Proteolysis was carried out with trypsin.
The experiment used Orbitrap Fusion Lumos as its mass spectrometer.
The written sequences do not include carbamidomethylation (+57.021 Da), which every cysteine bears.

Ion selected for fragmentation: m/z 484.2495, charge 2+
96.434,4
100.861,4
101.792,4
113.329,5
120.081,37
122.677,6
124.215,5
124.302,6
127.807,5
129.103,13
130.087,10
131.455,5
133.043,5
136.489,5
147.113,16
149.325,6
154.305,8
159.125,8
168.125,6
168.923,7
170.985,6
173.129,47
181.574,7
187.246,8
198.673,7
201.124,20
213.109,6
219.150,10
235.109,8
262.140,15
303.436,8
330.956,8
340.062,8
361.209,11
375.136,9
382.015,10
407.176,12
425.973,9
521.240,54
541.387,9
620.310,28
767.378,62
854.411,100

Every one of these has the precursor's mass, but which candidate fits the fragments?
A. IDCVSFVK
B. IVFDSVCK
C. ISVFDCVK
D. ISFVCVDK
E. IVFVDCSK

D

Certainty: very strong, 99%
Matched peaks: 120.081 imm. F, 129.103 y1-18, 130.087 y1-17, 133.043 imm. C(cam), 147.113 y1, 173.129 a2, 201.124 b2, 235.109 internal SF, 262.140 y2, 361.209 y3, 375.136 internal CVD, 407.176 internal FVC, 521.240 y4, 620.310 y5, 767.378 y6, 854.411 y7